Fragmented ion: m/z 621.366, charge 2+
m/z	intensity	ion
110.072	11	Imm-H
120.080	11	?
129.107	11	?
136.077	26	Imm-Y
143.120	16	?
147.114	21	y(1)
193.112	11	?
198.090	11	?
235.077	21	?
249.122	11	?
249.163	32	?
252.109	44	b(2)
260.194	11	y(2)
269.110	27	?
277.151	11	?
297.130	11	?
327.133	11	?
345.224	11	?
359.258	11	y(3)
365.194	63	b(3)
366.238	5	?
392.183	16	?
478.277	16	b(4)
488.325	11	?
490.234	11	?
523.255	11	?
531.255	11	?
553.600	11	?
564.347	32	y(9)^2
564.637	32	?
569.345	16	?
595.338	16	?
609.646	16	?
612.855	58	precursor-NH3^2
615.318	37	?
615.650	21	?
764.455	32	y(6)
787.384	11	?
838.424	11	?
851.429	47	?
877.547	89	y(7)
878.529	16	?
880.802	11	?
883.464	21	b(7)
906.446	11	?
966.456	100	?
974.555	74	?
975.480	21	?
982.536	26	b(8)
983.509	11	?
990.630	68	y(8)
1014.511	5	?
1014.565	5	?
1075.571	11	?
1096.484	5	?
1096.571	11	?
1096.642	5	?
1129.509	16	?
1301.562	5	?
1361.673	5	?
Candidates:
1) NHLLYLEVLK: 0.99
Modifications: none; Elemental formula: C59H96N14O15; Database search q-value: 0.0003; Neutral mass: 1240.717 Da
Probable second peptide in the scan: LYDFETELGR (2+), giving y(3) 345.224, b(3) 392.183, y(7) 851.429, y(8) 966.456, y(9) 1129.509

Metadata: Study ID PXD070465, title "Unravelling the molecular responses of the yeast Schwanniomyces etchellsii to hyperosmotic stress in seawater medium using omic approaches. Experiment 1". Sample details: organism: Schwanniomyces etchellsii; strain: CECT 11406; material: yeast cells. Protease: trypsin. Data were collected on TripleTOF 6600+.